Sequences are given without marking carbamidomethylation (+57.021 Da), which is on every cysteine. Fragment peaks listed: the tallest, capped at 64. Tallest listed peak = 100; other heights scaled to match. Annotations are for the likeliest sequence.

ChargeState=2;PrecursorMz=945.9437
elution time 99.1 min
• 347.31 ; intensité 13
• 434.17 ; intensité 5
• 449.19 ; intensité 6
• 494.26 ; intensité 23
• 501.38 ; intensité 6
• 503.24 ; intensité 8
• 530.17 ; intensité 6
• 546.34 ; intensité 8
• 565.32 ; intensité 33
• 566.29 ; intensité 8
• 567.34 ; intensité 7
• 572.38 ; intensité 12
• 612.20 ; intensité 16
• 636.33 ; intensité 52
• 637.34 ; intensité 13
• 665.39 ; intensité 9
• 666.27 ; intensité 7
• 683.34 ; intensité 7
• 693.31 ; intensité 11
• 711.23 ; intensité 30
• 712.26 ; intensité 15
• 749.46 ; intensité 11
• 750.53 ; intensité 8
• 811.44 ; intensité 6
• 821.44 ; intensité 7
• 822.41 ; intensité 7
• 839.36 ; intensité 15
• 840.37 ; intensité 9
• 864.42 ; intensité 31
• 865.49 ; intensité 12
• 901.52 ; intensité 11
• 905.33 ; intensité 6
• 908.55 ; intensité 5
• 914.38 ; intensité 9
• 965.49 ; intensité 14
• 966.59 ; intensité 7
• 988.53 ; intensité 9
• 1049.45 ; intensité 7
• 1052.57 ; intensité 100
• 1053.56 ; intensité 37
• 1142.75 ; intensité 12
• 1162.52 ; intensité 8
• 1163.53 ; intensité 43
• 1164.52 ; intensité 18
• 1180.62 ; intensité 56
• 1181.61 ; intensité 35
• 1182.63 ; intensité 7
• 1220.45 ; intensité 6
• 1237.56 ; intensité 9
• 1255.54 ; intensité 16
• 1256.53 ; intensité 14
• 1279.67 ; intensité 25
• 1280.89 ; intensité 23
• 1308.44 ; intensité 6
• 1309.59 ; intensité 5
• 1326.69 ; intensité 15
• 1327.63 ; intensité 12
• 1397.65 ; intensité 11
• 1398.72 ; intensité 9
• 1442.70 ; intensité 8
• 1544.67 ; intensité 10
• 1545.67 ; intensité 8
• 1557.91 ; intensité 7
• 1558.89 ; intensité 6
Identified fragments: 347.31 -> y3 +SKL, 494.26 -> y4 +M(ox), 565.32 -> y5 +A, 636.33 -> y6 +A, 749.46 -> y7 +I, 864.42 -> y8 +D, 965.49 -> y9 +T, 1052.57 -> y10 +S, 1180.62 -> y11 +Q, 1279.67 -> y12 +V, 1442.70 -> y13 +Y, 449.19 -> b4, 612.20 -> b5 +Y, 711.23 -> b6 +V, 839.36 -> b7 +Q, 1255.54 -> b11, 1326.69 -> b12 +A, 1397.65 -> b13 +A, 1544.67 -> b14 +M(ox), 1162.52 -> y11-H2O, 1163.53 -> y11-NH3, 693.31 -> b6-H2O, 821.44 -> b7-H2O, 822.41 -> b7-NH3, 1237.56 -> b11-H2O, 1308.44 -> b12-H2O, 683.34 -> a6, 811.44 -> a7, 566.29 -> y5 M+1, 637.34 -> y6 M+1, 712.26 -> b6 M+1, 840.37 -> b7 M+1, 865.49 -> y8 M+1, 966.59 -> y9 M+1, 1053.56 -> y10 M+1, 1164.52 -> y11-NH3 M+1, 1181.61 -> y11 M+1, 1256.53 -> b11 M+1, 1327.63 -> b12 M+1, 1398.72 -> b13 M+1, 1545.67 -> b14 M+1
Peptide: GFEDYVQSTDIAAM(ox)SKL
Assignment confidence: very strong
Formula: C82H127N19O30S
Calculated mass: 1889.8717 Da
Error: +0.6 ppm
Share of listed intensity explained: 81%
Backbone bonds with an ion: 11 of 16
Source protein: Elongation factor 1-beta (tef5, O74173)
Position in protein: 198-214
Protein's organism: Schizosaccharomyces pombe
Precursor neutral mass: 1889.873 Da
Order taken from the database: G1-D4, S15-L17

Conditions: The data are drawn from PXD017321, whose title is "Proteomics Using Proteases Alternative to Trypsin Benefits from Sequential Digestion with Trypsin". The sample under study is from Schizosaccharomyces pombe OY26. Precursors were fragmented using CID; instrument: LTQ Orbitrap Elite. Expect fragment mass errors of up to 0.5 m/z.